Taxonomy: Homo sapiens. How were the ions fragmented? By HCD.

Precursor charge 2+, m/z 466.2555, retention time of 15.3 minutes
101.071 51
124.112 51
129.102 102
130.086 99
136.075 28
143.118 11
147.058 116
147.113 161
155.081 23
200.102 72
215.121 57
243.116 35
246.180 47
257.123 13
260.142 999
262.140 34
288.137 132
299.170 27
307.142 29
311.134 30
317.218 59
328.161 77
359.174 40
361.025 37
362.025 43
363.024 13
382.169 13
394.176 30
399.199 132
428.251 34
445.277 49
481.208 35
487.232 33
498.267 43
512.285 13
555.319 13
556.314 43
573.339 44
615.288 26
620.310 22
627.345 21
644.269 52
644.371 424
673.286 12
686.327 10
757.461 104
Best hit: [Carbamyl]-MLAQQAVK
Conf.: 0.99
Mods: carbamylation on the N-terminus; Calculated monoisotopic mass: 930.4957 Da; Mass error: +0.8 ppm; Share of listed intensity explained: 82%; Backbone bonds with an ion: 7 of 7; Taxon: Homo sapiens
Fragment annotation: y1 147.113; y2 246.180; y3 317.218; y4 445.277; y5 573.339; y6 644.371; y7 757.461; b2 288.137; b3 359.174; b4 487.232; b5 615.288; b6 686.327; y1-H2O 129.102; y1-NH3 130.086; y4-NH3 428.251; y5-NH3 556.314; y6-NH3 627.345; a1 147.058; a2 260.142; internal AQ 200.102; internal QQ 257.123; internal QAV 299.170; internal AQQ 328.161; internal AQQA 399.199; Q immonium 101.071